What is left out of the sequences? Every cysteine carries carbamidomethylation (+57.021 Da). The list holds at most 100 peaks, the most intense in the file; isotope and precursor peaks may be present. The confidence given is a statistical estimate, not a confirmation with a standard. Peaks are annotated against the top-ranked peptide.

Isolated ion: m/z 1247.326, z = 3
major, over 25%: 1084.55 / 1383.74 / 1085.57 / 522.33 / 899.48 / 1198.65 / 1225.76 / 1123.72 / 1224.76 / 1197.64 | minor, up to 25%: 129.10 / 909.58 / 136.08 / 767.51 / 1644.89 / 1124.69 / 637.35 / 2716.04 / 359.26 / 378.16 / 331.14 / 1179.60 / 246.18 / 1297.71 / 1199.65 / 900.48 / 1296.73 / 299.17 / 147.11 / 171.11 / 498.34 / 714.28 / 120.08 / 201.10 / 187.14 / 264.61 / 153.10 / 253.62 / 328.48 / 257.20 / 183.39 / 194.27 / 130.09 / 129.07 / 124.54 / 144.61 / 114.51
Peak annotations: 120.08 -> Imm-F, 129.10 -> b2++, 130.09 -> y1-NH3, 136.08 -> Imm-Y, 147.11 -> y1, 171.11 -> int. GL, 246.18 -> y2, 257.20 -> b2, 299.17 -> int. LQG, 359.26 -> y3, 378.16 -> int. YVD, 498.34 -> b4, 522.33 -> y4, 637.35 -> y5, 767.51 -> b7, 899.48 -> y7, 900.48 -> y7 13C, 909.58 -> b9, 1084.55 -> y9, 1123.72 -> b11, 1197.64 -> y10, 1198.65 -> y10 13C, 1199.65 -> y10 13C2, 1224.76 -> b12, 1296.73 -> y11, 1383.74 -> y12
First choice: KKLQGLVAATITPMTENGEINFSVIGQYVDYLVK [secure, 99%]
Modifications: none; Formula: C170H275N41O51S; Monoisotopic mass: 3738.9906 Da; Share of listed intensity explained: 69%; Backbone bonds with an ion: 16 of 33; Order taken from the database: L3-Q4, G5-V7, T10-I11, P13-F22, G26-Q27, Y28-V29

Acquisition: The sample originates from Homo sapiens. Digested with trypsin. Ion dissociation was performed by HCD.